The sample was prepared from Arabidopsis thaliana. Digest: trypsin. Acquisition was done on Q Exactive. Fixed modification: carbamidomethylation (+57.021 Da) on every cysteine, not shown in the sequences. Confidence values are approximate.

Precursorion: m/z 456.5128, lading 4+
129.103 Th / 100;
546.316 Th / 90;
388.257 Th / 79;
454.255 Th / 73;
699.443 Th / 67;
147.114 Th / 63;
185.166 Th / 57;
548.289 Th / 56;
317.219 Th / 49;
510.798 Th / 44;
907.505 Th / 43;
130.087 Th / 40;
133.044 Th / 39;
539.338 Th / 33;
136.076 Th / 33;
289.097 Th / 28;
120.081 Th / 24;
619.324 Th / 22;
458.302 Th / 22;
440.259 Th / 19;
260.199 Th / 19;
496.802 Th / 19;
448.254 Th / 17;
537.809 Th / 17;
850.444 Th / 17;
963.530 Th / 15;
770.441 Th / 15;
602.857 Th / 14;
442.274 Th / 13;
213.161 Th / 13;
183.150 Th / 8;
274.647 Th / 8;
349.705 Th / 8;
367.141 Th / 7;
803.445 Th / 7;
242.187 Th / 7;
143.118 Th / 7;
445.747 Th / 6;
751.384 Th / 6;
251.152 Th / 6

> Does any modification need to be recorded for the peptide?
No modifications to list.

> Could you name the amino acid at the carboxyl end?
It is lysine (K).

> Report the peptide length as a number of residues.
Residues: 17.

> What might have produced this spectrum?
KIVSLDNHIALACAGLK [0.99]

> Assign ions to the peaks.
- y1-H2O, 129.10
- y1-NH3, 130.09
- imm. C(cam), 133.04
- y1, 147.11
- int. IV-CO, 185.17
- int. IV, 213.16
- b2, 242.19
- int. HI, 251.15
- y2, 260.20
- y5++, 274.65
- int. CAG, 289.10
- y3, 317.22
- y4, 388.26
- b8-NH3++, 445.75
- b8++, 454.26
- b9++, 510.80
- b10-NH3++, 537.81
- b10++, 546.32
- y5, 548.29
- b11++, 602.86
- y6, 619.32
- b7, 770.44
- y8, 803.45
- b8, 907.51

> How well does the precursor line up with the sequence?
Against the calculated m/z of 456.5106, the error is +4.7 ppm.

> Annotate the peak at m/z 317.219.
m/z 317.219 is identified as y3, representing the last 3 residues (GLK), charge 1+.

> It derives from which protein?
Proteasome subunit alpha type-7-B (PAD2, O24616), residues 62 to 78 (other genes whose proteins hold it: 4).

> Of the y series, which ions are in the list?
y1, y2, y3, y4, y5, y6 and y8.